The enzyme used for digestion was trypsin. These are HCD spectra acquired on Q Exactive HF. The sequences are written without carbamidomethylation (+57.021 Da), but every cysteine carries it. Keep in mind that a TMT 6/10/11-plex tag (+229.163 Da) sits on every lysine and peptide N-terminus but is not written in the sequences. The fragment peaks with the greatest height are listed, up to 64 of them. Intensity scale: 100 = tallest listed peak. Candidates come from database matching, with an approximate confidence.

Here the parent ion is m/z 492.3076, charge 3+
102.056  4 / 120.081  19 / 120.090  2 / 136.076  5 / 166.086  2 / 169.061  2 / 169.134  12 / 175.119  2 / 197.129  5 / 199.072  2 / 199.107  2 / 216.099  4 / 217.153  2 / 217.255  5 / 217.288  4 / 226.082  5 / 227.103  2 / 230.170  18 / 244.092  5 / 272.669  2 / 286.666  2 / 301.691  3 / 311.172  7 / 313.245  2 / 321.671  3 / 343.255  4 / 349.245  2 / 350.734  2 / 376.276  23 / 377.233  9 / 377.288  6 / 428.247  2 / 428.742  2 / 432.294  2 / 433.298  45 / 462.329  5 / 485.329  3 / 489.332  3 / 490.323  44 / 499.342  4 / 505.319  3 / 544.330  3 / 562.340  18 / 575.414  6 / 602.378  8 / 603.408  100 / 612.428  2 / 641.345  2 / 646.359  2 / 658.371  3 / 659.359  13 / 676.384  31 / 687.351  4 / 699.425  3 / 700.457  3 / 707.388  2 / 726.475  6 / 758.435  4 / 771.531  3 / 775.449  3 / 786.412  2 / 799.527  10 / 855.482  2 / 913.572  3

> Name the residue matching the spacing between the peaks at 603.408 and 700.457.
Observed difference: 97.049. Matching residue: proline (P). Residue mass: 97.053.

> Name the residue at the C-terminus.
K = lysine.

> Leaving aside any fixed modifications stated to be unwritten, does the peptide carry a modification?
No modification to report.

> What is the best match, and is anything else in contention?
FLLPVNEGK (prob. 99%)

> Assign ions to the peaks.
102.06: imm. E
120.08: imm. F
169.13: int PV-28
197.13: int PV
216.10: int NE-28
217.15: y2(2+)
226.08: int NE-18
230.17: intact tag
244.09: int NE
272.67: y3-18(2+)
311.17: int PVN
349.25: a1
376.28: y1
428.25: y6-17(2+)
433.30: y2
462.33: a2
490.32: b2
544.33: y3-18
562.34: y3
575.41: a3
603.41: b3
658.37: y4-18
659.36: y4-17
676.38: y4
700.46: b4
771.53: a5
775.45: y5
799.53: b5
855.48: y6-17
913.57: b6

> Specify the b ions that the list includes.
b2, b3, b4, b5 and b6.

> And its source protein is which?
Ribosome maturation protein SBDS (Sbds, Q5RK30), residues 176 to 184.

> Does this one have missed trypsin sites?
Zero missed sites.

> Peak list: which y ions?
y1, y2, y3, y4 and y5.